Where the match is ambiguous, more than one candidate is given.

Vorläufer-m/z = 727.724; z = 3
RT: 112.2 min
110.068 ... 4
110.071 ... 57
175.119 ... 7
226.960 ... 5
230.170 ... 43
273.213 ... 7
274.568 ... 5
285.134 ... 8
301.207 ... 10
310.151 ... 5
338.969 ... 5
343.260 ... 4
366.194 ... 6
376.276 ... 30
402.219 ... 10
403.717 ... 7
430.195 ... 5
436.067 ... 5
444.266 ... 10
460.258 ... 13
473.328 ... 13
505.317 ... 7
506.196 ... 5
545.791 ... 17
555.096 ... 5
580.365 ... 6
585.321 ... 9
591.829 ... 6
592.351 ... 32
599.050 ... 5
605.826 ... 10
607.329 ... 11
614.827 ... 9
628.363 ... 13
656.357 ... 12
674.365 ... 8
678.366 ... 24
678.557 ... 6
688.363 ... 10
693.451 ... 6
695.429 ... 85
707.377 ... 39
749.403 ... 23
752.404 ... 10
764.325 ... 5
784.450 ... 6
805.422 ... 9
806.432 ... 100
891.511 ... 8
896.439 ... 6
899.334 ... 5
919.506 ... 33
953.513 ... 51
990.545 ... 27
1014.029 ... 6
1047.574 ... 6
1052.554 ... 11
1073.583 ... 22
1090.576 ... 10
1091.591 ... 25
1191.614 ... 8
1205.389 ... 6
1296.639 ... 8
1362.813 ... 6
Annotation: 376.276 -> y1 +K[+229.1629], 505.317 -> y2 +E, 592.351 -> y3 +S, 707.377 -> y4 +D, 953.513 -> y6 +FV, 1090.576 -> y7 +H, 545.791 -> y7(2+), 1191.614 -> y8 +T, 752.404 -> y12(2+), 444.266 -> b2 +[+229.1629]-DV, 607.329 -> b3 +Y, 678.366 -> b4 +A, 749.403 -> b5 +A, 806.432 -> b6 +G, 919.506 -> b7 +I, 990.545 -> b8 +A, 1091.591 -> b9 +T, 614.827 -> b10(2+) +H, 688.363 -> b11(2+) +F, 1073.583 -> b9-H2O, 605.826 -> b10-H2O(2+), 891.511 -> a7, 285.134 -> internal-HF, 310.151 -> internal-ATH, 110.071 -> imm(H), 230.170 -> whole tag
What it could be: {"[+229.1629]-DVYAAGIATHFVDSEK[+229.1629]": 0.99}
Matched intensity: 64%; Backbone bonds with an ion: 14 of 15; Protein: 3-hydroxyisobutyryl-CoA hydrolase (HIBCH, A0ABI7ZCK7); Residues: 206-221; Observed mass: 2180.150 Da; Order not shown by the fragments: D1-V2

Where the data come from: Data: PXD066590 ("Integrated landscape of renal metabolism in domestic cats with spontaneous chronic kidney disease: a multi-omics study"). The sample is from Felis catus. Proteolytic enzyme: trypsin. Measurements were performed with Orbitrap Fusion Lumos as the instrument.